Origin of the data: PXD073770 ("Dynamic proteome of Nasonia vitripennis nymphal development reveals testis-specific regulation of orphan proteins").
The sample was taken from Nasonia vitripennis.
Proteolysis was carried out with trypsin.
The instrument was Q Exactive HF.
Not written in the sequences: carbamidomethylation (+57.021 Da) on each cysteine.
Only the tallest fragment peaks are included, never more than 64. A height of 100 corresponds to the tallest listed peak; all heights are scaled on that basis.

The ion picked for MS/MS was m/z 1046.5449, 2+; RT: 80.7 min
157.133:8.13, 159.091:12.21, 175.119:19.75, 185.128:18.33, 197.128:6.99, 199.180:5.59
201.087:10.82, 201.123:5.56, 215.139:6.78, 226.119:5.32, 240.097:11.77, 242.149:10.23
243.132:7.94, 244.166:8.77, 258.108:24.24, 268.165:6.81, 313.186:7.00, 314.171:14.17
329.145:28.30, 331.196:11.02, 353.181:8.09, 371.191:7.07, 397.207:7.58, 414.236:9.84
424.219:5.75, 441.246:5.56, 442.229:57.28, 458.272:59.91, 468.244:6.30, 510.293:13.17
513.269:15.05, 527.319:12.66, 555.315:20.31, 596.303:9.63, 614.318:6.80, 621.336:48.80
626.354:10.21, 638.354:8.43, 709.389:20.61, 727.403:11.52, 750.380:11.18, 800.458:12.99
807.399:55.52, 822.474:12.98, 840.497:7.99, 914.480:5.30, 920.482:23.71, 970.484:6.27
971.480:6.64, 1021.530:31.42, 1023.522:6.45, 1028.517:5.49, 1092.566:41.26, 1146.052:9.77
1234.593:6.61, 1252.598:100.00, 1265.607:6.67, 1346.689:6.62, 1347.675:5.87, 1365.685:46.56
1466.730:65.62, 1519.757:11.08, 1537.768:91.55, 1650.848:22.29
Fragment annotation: y1 +R (175.119) | y4 +PSV (458.272) | y5 +Y (621.336) | y6 +E (750.380) | y7 +G (807.399) | y8 +L (920.482) | y9 +T (1021.530) | y10 +A (1092.566) | y11 +C (1252.598) | y12 +L (1365.685) | y13 +T (1466.730) | y14 +A (1537.768) | y15 +I (1650.848) | b2 +IA (185.128) | b3 +E (314.171) | b4 +Q (442.229) | b5 +I (555.315) | b6 +A (626.354) | b7 +T (727.403) | y4-NH3 (441.246) | y11-H2O (1234.593) | y12-H2O (1347.675) | y14-H2O (1519.757) | b4-H2O (424.219) | b7-H2O (709.389) | b8-H2O (822.474) | a2 (157.133) | a4 (414.236) | a5 (527.319) | TL-H2O internal (197.128) | AE internal (201.087) | TL internal (215.139) | EQ-H2O internal (240.097) | QI internal (242.149) | EQ internal (258.108) | QIA internal (313.186) | AEQ internal (329.145) | EQI-H2O internal (353.181) | EQI internal (371.191)
Top hit: IAEQIATLCATLGEYPSVR, 0.99
Calculated mass: 2091.0670 Da | Bonds covered: 15 of 18 | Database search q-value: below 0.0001 | From protein: Protein ROP (100119538, A0A7M7LJ98) | Taxon: Nasonia vitripennis